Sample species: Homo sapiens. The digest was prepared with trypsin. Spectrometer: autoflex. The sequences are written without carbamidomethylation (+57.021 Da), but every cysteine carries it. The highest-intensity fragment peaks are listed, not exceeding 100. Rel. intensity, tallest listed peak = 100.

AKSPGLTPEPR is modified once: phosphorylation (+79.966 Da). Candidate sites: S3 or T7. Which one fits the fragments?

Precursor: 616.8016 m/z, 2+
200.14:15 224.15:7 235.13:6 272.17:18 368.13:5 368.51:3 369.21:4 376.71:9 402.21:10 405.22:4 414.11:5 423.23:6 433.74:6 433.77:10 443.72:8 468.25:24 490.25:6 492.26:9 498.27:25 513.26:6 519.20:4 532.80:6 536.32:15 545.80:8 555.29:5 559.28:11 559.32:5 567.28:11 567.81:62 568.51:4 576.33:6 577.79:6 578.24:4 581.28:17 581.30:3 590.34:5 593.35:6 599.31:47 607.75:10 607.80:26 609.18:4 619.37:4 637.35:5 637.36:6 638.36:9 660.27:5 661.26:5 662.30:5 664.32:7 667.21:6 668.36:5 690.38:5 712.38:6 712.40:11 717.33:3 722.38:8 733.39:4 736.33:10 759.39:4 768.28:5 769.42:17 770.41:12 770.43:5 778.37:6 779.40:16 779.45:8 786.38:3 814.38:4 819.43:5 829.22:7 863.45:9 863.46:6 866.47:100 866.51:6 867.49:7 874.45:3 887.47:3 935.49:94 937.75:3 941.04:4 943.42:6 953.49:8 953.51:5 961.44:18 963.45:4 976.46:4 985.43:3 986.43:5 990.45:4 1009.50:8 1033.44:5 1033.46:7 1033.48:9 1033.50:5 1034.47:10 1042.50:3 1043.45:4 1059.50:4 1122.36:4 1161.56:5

With the modification at S3, the peptide reads AKS[Phospho]PGLTPEPR. Ion(s) y5 at 599.31, y7 at 769.42 and y8 at 866.47: match for S3, no match for T7.

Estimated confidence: 0.99
Matched peaks: 200.14 (b2) | 272.17 (y2) | 369.21 (internal-PGLT) | 423.23 (b5-H3PO4) | 433.74 (y8 2+) | 468.25 (y9-H3PO4 2+) | 498.27 (y4) | 536.32 (b6-H3PO4) | 567.81 (precursor-H3PO4 2+) | 581.28 (y10 2+) | 581.30 (y5-H2O) | 599.31 (y5) | 607.80 (precursor-H2O 2+) | 637.36 (b7-H3PO4) | 712.40 (y6) | 717.33 (b7-H2O) | 769.42 (y7) | 814.38 (b8-H2O) | 863.46 (b9-H3PO4) | 866.47 (y8) | 935.49 (y9-H3PO4) | 943.42 (b9-H2O) | 961.44 (b9) | 1033.48 (y9) | 1161.56 (y10)